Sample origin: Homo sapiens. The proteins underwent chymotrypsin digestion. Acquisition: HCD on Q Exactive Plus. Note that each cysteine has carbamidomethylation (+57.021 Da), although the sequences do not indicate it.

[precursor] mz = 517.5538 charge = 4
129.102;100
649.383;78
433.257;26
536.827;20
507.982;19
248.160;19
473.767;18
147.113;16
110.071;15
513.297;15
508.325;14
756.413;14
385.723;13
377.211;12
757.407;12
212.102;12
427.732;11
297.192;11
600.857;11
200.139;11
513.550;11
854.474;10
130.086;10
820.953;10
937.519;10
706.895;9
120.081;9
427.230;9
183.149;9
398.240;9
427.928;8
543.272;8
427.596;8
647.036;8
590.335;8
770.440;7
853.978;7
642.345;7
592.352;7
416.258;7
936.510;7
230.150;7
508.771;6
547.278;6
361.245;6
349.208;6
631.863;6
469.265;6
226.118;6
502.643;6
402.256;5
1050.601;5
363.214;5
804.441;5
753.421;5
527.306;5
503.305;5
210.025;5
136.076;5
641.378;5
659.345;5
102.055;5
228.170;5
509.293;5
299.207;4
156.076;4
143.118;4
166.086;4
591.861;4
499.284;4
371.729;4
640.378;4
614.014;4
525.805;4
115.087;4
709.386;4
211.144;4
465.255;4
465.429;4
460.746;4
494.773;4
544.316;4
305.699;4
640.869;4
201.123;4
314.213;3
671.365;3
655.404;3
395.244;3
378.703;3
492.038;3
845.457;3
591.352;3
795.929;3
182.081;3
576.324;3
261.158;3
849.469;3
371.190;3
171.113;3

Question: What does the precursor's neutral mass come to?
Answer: It comes to 2066.186 Da, via (m/z − 1.00728) × 4.

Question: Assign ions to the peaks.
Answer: 102.06: E immonium; 129.10: y1-H2O; 130.09: y1-NH3; 143.12: internal VA-CO; 147.11: y1; 171.11: internal VA; 200.14: internal AK; 211.14: b2-NH3; 226.12: internal PQ; 228.17: b2; 230.15: y2-H2O; 248.16: y2; 299.21: b3; 361.25: y3; 377.21: b7-NH3++; 385.72: b7++; 433.26: y12+++; 513.30: prec-NH3++++; 513.55: prec-NH3++++ isotope; 536.83: y10++; 590.34: y16+++; 600.86: y11++; 614.01: y17+++; 640.38: y12-H2O++; 640.87: y12-NH3++; 647.04: y18+++; 649.38: y12++; 706.90: y13++; 770.44: b7; 795.93: b15-NH3++; 804.44: b15++; 820.95: y15++; 853.98: b16++; 854.47: b16++ isotope

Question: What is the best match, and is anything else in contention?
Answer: KVAKEVDPQGQRTIGVITK
Estimated confidence: firm, 99%
Alternatives: nothing close

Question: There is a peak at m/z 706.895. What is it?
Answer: At m/z 706.895 the ion is y13++, which denotes the last 13 residues (DPQGQRTIGVITK), charge 2+.

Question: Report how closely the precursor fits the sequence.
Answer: +0.6 ppm, based on a calculated m/z of 517.5535.

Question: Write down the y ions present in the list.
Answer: y1, y2, y3, y10, y11, y12, y13, y15, y16, y17 and y18.